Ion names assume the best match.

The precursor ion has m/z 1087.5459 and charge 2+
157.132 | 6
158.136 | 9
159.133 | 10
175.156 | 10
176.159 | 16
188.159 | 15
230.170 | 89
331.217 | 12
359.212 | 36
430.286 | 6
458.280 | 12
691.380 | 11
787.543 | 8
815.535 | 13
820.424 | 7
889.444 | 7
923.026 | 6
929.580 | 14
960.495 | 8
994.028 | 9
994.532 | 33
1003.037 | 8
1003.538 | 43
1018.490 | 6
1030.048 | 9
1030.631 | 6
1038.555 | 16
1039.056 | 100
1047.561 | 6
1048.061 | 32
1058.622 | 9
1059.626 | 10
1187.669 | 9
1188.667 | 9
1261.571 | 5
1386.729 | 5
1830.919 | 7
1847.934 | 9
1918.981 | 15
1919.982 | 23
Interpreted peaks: {"691.380": "y(4)", "820.424": "y(5) +E", "359.212": "b(1) +[TMT6plex]-E", "458.280": "b(2) +V", "815.535": "b(3) +K[TMT6plex]", "929.580": "b(4) +N", "1058.622": "b(5) +E", "1187.669": "b(6) +E", "889.444": "y(6)-H3PO4", "1018.490": "y(7)-H3PO4", "1261.571": "y(9)-H3PO4", "994.028": "b(11)-H3PO4²⁺", "331.217": "a(1)", "430.286": "a(2)", "787.543": "a(3)", "1030.631": "a(5)", "1038.555": "p-H3PO4²⁺", "230.170": "whole tag", "1059.626": "b(5) iso1", "1188.667": "b(6) iso1"}
ID: [TMT6plex]-EVK[TMT6plex]NEES[Phospho]EK[TMT6plex]EDA
Certainty: 99%
Modifications: a TMT 6/10/11-plex tag on the N-terminus, a TMT 6/10/11-plex tag on K3, phosphorylation on S7 and a TMT 6/10/11-plex tag on K9; Elemental formula: C80[13C]12H152N18[15N]3O36P; Intensity explained: 44%; Bond coverage: 8 of 11; From protein: Large ribosomal subunit protein uL1m (MRPL1, Q9BYD6); Residues: 314-325; Protein's organism: Homo sapiens; Neutral mass: 2173.077 Da

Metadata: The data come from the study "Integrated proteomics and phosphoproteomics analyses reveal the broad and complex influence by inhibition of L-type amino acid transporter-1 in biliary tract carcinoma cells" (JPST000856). Sample from Homo sapiens. Four biliary tract cancer cell lines were treated with the LAT1-specific inhibitor JPH203 to examine changes in protein expression and phosphorylation signalling. Treated and control samples of each cell line were labelled with tandem mass tags and analysed as whole proteome and as IMAC-enriched phosphoproteome, each labelled set split into several fractions. Sample details: strain: KKU-213; material: biliary tract cancer cells; extract: IMAC phosphopeptide enrichment. Digestion enzyme: trypsin. The data come from Q Exactive.